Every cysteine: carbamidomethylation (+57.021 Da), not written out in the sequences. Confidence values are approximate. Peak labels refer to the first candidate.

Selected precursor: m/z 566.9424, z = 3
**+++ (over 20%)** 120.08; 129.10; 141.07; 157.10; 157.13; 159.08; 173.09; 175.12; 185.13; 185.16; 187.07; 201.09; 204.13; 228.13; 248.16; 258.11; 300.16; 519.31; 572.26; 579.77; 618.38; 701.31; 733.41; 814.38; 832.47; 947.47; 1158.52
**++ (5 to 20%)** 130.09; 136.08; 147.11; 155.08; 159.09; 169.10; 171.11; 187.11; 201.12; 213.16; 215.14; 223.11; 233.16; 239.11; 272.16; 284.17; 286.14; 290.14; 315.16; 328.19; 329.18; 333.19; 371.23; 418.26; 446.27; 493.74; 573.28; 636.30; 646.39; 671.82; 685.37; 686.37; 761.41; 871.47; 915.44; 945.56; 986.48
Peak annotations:
  173.09 a2
  175.12 y1
  201.09 b2
  228.13 internal GVA
  258.11 b3
  286.14 internal EGV
  493.74 y8^2
  572.26 y4
  579.77 y10^2
  636.30 y11^2
  671.82 y12^2
  701.31 y5
  814.38 y6
  915.44 y7
  986.48 y8
  1158.52 y10
Possible peptides:
1. AEGVALGDATLEHMER: 99%
Calculated monoisotopic mass: 1697.8043 Da
Error: +0.6 ppm
Explained intensity: 25%
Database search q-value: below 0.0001
Source protein: Nucleoside triphosphate pyrophosphohydrolase (MXAN_4741, Q1D370)
Protein positions: 248-263
Neutral mass: 1697.805 Da
Probable co-eluting peptide: GELVDVTGITK (2+), giving y1 147.11, b2 187.07, y2 248.16, b3 300.16, y4 418.26, y5 519.31, y6 618.38, y7 733.41, y8 832.47, y9 945.56

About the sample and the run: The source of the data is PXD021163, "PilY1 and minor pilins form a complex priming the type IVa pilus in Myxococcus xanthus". The sample originates from Myxococcus xanthus DK 1622. The study asks how PilY1 and four minor pilins contribute to type IVa pilus extension in Myxococcus xanthus. Label-free proteomics was used on whole-cell extracts of cells grown on CTT agar and on pull-downs of tagged PilY1.3 or PilW3 against tagged GFP controls, to find interaction partners within the pilus machine. Conditions of this sample: strain: DK1622 derivative. The protease used was trypsin. Instrument | Q Exactive.